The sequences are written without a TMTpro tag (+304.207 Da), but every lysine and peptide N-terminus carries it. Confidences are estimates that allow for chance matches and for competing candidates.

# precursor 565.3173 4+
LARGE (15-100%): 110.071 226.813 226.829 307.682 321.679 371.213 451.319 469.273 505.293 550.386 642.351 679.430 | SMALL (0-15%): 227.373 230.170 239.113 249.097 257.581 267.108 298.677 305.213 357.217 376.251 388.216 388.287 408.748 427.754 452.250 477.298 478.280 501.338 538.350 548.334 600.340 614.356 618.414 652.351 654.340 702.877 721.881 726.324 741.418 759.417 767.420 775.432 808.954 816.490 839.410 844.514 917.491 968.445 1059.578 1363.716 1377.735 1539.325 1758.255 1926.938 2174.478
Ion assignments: 451.319 = y1 +K, 550.386 = y2 +V, 679.430 = y3 +E, 816.490 = y4 +H, 408.748 = y4++, 1059.578 = y6 +NE, 652.351 = y8++ +ML, 702.877 = y9++ +T, 759.417 = y10++ +L, 808.954 = y11++ +V, 376.251 = b1 +A, 505.293 = b2 +E, 642.351 = b3 +H, 321.679 = b3++, 741.418 = b4 +V, 371.213 = b4++, 427.754 = b5++ +L, 478.280 = b6++ +T, 600.340 = b8++ +ML, 721.881 = b10++ +NE, 469.273 = b6-H2O++, 477.298 = a2, 614.356 = a3, 239.113 = internal-EH-CO, 249.097 = internal-EH-H2O, 267.108 = internal-EH, 110.071 = immonium H, 305.213 = intact tag
Proposed sequence: AEHVLTMLNEHEVK (prob. 99%)
Modified residues: only the fixed ones | Elemental formula: C87[13C]14H166N22[15N]4O29S | Intensity explained: 76% | Backbone bonds with an ion: 11 of 13 | Measured neutral mass: 2257.240 Da

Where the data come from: Proteolysis: trypsin. Measured on Orbitrap Fusion Lumos.